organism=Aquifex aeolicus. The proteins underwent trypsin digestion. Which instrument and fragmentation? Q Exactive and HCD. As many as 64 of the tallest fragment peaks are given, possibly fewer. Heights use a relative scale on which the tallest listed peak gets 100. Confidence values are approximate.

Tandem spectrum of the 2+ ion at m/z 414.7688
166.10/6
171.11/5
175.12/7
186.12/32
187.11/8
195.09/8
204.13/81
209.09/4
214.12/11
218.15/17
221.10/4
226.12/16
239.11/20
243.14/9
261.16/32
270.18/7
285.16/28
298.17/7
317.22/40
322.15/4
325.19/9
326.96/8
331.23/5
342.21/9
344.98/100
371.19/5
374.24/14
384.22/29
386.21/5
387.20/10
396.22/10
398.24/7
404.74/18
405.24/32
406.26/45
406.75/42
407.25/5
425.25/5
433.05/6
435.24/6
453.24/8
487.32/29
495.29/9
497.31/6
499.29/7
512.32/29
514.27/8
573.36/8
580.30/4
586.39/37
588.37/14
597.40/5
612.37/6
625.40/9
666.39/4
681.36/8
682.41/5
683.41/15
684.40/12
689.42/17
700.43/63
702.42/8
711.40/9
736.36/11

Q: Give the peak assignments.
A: internal VA (171.11); y2-H2O (186.12); y2-NH3 (187.11); y2 (204.13); internal NV (214.12); b2-NH3 (226.12); b2 (243.14); internal VAV (270.18); internal NVA (285.16); y3 (317.22); b3-NH3 (325.19); b3 (342.21); internal NVAV (384.22); b4-NH3 (396.22); p-NH3^2 (406.26); y5 (487.32); b5-NH3 (495.29); b5 (512.32); y6 (586.39); b6 (625.40); y7-NH3 (683.41); y7 (700.43)

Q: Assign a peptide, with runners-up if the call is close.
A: KNVAVIGK
Certainty: 99%
Looks chimeric with: KQELLAK/2 at m/z 415.26, with y2 (218.15); y3 (331.23); b4 (499.29); y5 (573.36); b5 (612.37)